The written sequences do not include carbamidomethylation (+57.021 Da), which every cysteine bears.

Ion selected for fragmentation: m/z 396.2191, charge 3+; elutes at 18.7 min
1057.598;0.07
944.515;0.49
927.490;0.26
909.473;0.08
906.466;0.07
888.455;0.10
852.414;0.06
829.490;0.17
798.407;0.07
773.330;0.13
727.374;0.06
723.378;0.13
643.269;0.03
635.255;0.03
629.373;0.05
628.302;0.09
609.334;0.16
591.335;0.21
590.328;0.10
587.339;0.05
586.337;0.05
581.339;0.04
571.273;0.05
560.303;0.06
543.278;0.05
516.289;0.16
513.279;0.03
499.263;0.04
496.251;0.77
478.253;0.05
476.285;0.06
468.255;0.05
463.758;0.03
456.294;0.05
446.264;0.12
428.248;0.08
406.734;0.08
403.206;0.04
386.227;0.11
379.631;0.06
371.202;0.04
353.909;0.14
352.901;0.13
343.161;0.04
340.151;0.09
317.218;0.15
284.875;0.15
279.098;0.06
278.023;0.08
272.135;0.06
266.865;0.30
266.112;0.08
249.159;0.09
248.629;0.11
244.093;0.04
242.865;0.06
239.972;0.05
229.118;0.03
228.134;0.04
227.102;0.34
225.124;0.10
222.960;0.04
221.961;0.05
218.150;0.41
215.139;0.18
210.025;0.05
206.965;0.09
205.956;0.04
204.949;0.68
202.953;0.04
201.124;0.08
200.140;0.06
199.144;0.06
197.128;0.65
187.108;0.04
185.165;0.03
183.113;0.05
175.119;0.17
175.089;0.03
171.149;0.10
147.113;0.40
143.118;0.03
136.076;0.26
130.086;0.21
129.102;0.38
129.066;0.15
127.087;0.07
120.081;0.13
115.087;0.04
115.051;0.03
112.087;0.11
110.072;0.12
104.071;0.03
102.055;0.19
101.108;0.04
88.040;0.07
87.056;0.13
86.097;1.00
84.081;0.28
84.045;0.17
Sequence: EIDRLNEVAK (secure, 99%)
Modifications: none
Calculated monoisotopic mass: 1185.6354 Da
Backbone bonds with an ion: 8 of 9
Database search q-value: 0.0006
Precursor neutral mass: 1185.635 Da
Fragment ions: 86.097 immonium L/I, 496.251 b4-H2O+, 944.515 y8+, 218.150 y2+, 147.113 y1+, 129.102 y1-H2O+, 84.081 immonium K-NH3, 927.490 y8-NH3+, 130.086 y1-NH3+, 102.055 a1+, 215.139 a2+, 84.045 immonium E-H2O, 829.490 y7+, 609.334 b5-H2O+, 317.218 y3+, 723.378 b6-H2O+, 87.056 immonium N, 446.264 y4+, 248.629 b4-H2O++, 112.087 immonium R-NH3, 225.124 b2-H2O+, 340.151 b3-H2O+, 428.248 y4-H2O+, 201.124 y2-NH3+, 406.734 y7-NH3++, 1057.598 y9+, 88.040 immonium D, 852.414 b7-H2O+, 272.135 DR internal, 200.140 y2-H2O+, 560.303 y5+, 543.278 y5-NH3+, 499.263 DRLN internal, 371.202 b6++, 343.161 NEV internal, 228.134 LN internal, 101.108 immonium K, 244.093 NE internal, 513.279 RLNE internal, 229.118 ID internal, 463.758 y8-H2O++

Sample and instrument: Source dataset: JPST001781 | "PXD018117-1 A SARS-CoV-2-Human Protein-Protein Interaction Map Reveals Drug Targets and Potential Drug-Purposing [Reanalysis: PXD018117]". Affinity-purification mass spectrometry was used to map physical interactions between 26 SARS-CoV-2 proteins, used as baits, and human host proteins in cultured human cells, to find druggable host factors. For digestion, trypsin was used. Instrument | Q Exactive Plus.